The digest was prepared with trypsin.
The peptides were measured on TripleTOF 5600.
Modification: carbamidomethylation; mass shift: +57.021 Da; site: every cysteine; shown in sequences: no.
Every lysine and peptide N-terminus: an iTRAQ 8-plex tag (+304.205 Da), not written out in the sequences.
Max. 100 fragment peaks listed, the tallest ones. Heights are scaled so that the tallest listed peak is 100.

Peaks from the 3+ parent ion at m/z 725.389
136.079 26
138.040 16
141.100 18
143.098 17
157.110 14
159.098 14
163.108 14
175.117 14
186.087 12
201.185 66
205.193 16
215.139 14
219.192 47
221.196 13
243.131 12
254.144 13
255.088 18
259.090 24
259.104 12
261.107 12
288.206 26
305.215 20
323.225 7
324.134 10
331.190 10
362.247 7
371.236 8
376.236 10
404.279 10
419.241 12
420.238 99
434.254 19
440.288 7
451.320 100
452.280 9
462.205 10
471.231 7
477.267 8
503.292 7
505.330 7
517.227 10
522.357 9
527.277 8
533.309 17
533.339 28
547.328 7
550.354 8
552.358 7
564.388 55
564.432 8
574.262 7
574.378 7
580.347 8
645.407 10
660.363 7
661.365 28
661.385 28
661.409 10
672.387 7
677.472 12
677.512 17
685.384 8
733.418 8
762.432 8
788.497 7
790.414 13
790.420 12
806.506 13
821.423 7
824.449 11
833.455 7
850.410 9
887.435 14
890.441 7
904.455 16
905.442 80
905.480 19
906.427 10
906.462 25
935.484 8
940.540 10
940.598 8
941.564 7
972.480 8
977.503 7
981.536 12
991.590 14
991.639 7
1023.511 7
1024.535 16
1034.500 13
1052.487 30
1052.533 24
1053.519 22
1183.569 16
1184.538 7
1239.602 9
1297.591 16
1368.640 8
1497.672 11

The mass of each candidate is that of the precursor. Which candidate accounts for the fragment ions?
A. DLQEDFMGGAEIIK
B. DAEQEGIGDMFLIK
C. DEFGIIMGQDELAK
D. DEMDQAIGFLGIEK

DLQEDFMGGAEIIK, option A.

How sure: 0.99
Identified fragments: GGA internal at 186.087, b1 at 420.238, y1 at 451.320, a2 at 505.330, b3 at 661.385, a4 at 762.432, b4 at 790.420, y12^2+ at 821.423, b5-H2O at 887.435, b5 at 905.442, y7 at 991.590, b6-H2O at 1034.500, b6 at 1052.533, b7 at 1183.569, b9 at 1297.591, b10 at 1368.640, b11 at 1497.672